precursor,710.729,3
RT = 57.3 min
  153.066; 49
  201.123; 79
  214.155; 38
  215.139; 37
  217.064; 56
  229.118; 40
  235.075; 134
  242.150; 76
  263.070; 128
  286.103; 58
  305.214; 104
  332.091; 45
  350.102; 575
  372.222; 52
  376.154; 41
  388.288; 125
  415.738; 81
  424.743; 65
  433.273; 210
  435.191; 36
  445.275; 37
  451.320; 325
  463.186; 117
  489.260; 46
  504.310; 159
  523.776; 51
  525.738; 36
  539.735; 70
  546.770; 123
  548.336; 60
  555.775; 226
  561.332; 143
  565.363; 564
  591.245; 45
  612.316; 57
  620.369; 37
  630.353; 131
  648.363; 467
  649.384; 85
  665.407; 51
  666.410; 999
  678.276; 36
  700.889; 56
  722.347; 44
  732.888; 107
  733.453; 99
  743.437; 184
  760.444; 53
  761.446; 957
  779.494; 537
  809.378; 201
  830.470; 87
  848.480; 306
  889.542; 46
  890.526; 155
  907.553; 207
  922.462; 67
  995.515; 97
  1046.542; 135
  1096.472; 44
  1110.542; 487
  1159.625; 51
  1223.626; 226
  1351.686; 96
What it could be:
#1 [TMTpro]-QAGSISM[Oxidation]DLQLTNK[TMTpro] | 99%
Modified residues: a TMTpro tag on the N-terminus, oxidation on M7 and a TMTpro tag on K14; Molecular formula: C78[13C]14H158N20[15N]4O30S; Matched intensity: 83%; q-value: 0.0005; Protein: AP-1 complex subunit beta-1 (Ap1b1, O35643); Location: 738-751; Organism: Mus musculus; Neutral mass: 2129.165 Da
Identified fragments:
  153.066; 49 ?
  201.123; 79 SI internal
  214.155; 38 LQ-28 internal
  215.139; 37 LT internal
  217.064; 56 SM[Oxidation]-18 internal
  229.118; 40 DL internal
  235.075; 134 SM[Oxidation] internal
  242.150; 76 LQ internal
  263.070; 128 M[Oxidation]D internal
  286.103; 58 ?
  305.214; 104 whole tag
  332.091; 45 SM[Oxidation]D-18 internal
  350.102; 575 SM[Oxidation]D internal
  372.222; 52 ?
  376.154; 41 M[Oxidation]DL internal
  388.288; 125 ?
  415.738; 81 ?
  424.743; 65 ?
  433.273; 210 b1
  435.191; 36 SISM[Oxidation] internal
  445.275; 37 y5-18^2
  451.320; 325 y1
  463.186; 117 ISM[Oxidation]D internal
  489.260; 46 ?
  504.310; 159 b2
  523.776; 51 ?
  525.738; 36 ?
  539.735; 70 ?
  546.770; 123 ?
  548.336; 60 y2-17
  555.775; 226 ?
  561.332; 143 b3
  565.363; 564 y2
  591.245; 45 ?
  612.316; 57 ?
  620.369; 37 a4
  630.353; 131 b4-18
  648.363; 467 b4
  649.384; 85 y3-17
  665.407; 51 ?
  666.410; 999 y3
  678.276; 36 ?
  700.889; 56 ?
  722.347; 44 ?
  732.888; 107 ?
  733.453; 99 a5
  743.437; 184 b5-18
  760.444; 53 ?
  761.446; 957 b5
  779.494; 537 y4
  809.378; 201 ?
  830.470; 87 b6-18
  848.480; 306 b6
  889.542; 46 y5-18
  890.526; 155 y5-17
  907.553; 207 y5
  922.462; 67 ?
  995.515; 97 b7
  1046.542; 135 b8-64
  1096.472; 44 ?
  1110.542; 487 b8
  1159.625; 51 b9-64
  1223.626; 226 b9
  1351.686; 96 b10

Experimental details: This one is from Mus musculus. Sample conditions: extract: streptavidin-enriched biotinylated proteins; fraction: fraction 8. Enzyme used for proteolysis: trypsin. Peptides were fragmented with HCD.